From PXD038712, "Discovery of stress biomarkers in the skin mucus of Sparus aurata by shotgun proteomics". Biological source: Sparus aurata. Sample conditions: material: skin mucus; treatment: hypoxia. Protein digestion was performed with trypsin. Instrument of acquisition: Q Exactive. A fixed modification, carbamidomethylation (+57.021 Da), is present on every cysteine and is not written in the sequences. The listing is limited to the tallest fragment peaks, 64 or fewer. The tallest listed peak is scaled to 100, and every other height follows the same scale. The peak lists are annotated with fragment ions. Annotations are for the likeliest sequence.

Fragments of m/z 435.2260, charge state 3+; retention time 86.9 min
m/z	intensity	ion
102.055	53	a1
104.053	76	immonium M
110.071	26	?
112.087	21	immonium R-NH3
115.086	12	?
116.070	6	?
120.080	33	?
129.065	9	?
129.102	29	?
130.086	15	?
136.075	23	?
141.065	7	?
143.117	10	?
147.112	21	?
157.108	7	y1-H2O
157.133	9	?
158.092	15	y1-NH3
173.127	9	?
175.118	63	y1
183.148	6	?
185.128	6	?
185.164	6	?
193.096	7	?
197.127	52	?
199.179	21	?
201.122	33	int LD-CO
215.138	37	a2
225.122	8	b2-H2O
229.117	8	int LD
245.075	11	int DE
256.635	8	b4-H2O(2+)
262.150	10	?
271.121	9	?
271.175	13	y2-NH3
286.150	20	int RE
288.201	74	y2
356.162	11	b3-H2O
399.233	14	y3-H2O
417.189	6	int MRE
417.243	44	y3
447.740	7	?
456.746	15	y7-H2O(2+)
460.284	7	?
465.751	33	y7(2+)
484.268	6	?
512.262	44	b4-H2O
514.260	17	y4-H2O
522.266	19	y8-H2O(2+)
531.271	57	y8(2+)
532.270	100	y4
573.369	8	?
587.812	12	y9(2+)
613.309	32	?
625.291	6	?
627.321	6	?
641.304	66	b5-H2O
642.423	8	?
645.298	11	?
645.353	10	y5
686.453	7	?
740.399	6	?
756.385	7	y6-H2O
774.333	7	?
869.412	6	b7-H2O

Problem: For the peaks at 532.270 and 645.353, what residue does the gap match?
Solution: The spacing comes out at 113.083. That corresponds to leucine or isoleucine (L/I), residue mass 113.084.

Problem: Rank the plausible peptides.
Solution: ELMRELDELR
Confidence: high, 99%
Lower-ranked matches: -

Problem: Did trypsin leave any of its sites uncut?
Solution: The number of missed sites is 1: after R4.

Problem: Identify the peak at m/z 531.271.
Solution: The m/z 531.271 peak is y8(2+), meaning the last 8 residues (MRELDELR), charge 2+.

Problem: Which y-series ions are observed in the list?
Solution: y1, y2, y3, y4, y5, y7, y8 and y9.

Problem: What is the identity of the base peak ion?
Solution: The ion y4 accounts for m/z 532.270: the last 4 residues (DELR), charge 1+.